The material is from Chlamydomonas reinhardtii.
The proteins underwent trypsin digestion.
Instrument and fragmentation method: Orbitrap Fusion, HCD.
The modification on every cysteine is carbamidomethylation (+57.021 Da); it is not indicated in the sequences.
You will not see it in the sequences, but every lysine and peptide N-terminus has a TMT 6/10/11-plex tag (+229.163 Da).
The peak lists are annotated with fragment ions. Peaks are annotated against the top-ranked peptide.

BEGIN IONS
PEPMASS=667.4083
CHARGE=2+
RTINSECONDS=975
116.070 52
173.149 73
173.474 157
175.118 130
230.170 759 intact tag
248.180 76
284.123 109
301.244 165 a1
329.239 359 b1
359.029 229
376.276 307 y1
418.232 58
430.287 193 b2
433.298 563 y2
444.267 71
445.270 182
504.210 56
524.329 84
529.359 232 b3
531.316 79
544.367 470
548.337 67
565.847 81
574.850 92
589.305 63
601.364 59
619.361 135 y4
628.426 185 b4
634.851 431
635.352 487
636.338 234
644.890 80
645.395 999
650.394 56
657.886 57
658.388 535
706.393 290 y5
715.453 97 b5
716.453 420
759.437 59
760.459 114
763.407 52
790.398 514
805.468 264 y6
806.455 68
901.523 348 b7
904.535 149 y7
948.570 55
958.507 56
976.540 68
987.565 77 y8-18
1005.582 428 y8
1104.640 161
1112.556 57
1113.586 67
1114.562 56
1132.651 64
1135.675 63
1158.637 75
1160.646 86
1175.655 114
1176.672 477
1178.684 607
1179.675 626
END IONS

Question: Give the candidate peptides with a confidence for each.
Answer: VTVVSADGK
Est. probability: 0.99

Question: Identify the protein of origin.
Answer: Dynein alpha chain, flagellar outer arm (ODA11, Q39610), residues 473 to 481 (not unique: other genes encoding it, 1).